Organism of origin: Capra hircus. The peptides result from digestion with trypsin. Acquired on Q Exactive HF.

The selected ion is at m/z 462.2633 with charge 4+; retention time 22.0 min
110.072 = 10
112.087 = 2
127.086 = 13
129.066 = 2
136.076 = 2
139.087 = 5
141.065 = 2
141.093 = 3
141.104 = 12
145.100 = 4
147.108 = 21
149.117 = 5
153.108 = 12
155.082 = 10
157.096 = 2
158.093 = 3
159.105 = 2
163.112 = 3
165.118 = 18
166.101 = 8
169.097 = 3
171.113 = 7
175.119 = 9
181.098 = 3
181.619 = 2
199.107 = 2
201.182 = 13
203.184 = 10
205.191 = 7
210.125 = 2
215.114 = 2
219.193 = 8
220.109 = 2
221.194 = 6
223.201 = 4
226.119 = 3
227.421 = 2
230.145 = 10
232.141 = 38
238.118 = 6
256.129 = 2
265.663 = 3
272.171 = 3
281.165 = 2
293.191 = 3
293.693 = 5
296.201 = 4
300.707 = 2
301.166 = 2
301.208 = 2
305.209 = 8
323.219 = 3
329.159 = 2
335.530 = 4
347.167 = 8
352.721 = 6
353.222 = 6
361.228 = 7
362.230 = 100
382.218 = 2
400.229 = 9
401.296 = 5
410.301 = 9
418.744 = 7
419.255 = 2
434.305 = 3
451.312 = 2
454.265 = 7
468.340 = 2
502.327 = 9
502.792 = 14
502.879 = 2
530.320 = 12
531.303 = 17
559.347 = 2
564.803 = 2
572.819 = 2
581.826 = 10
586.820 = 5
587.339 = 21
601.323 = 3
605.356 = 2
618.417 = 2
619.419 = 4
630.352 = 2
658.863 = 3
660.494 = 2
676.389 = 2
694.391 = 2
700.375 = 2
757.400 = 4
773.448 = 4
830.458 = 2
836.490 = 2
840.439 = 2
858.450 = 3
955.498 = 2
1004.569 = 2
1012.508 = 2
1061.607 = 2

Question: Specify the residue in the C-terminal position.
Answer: Arginine (R).

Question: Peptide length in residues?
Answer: Its length is 14 residues.

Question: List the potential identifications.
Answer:
1. [iTRAQ8plex]-GPAGPTGPAGK[iTRAQ8plex]DGR | 99%

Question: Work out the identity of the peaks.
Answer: [(112.087, "imm R-17"), (127.086, "internal GP-28"), (129.066, "internal AG"), (155.082, "internal GP"), (158.093, "y1-17"), (169.097, "internal PA"), (171.113, "internal PT-28"), (175.119, "y1"), (181.098, "internal PT-18"), (199.107, "internal PT"), (215.114, "y2-17"), (226.119, "internal PAG"), (232.141, "y2"), (238.118, "internal GPT-18"), (256.129, "internal GPT"), (329.159, "y3-18"), (335.530, "y7^3"), (347.167, "y3"), (362.230, "b1"), (418.744, "y5^2"), (454.265, "y6^2"), (502.327, "a3"), (502.792, "y7^2"), (530.320, "b3"), (531.303, "y8^2"), (559.347, "a4"), (572.819, "y9-18^2"), (581.826, "y9^2"), (587.339, "b4"), (605.356, "internal GK[iTRAQ8plex]D"), (630.352, "y10^2"), (658.863, "y11^2"), (676.389, "internal AGK[iTRAQ8plex]D"), (694.391, "y12^2"), (773.448, "internal PAGK[iTRAQ8plex]D"), (836.490, "y5"), (1004.569, "y7"), (1061.607, "y8")]

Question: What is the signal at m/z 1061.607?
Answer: The signal at m/z 1061.607 corresponds to y8, namely the last 8 residues (GPAGKDGR), charge 1+.

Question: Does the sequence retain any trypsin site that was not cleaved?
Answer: Total missed: 1 (after K11).